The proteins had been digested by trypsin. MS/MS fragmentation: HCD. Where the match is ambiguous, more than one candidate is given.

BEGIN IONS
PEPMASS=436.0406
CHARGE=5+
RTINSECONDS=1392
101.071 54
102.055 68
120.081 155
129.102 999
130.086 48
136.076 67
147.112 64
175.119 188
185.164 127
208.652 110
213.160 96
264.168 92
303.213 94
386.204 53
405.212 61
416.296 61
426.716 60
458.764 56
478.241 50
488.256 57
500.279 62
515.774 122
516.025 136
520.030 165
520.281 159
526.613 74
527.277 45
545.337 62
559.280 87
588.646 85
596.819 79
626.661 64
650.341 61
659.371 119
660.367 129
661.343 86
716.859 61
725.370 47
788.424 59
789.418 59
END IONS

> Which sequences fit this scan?
VKANSVKQEFEKQDELKR
Assignment confidence: 98%

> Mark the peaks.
[(175.119, "y1"), (303.213, "y2"), (416.296, "y3"), (208.652, "y3++"), (545.337, "y4"), (660.367, "y5"), (788.424, "y6"), (458.764, "y7++"), (596.819, "y9++"), (661.343, "y10++"), (725.370, "y11++"), (789.418, "y12++"), (526.613, "y12+++"), (588.646, "y14+++"), (626.661, "y15+++"), (650.341, "y16+++"), (500.279, "b5"), (264.168, "y4-H2O++"), (386.204, "y6-NH3++"), (716.859, "y11-NH3++"), (405.212, "int(FEK)"), (101.071, "Q immonium"), (102.055, "E immonium"), (120.081, "F immonium")]

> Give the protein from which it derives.
Cullin-associated NEDD8-dissociated protein 1 (CAND1, Q86VP6), residues 1157 to 1174.

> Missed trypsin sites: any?
The peptide has 4, after K2, K7, K12 and K17.

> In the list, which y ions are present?
y1, y2, y3, y4, y5, y6, y7, y9, y10, y11, y12, y14, y15 and y16.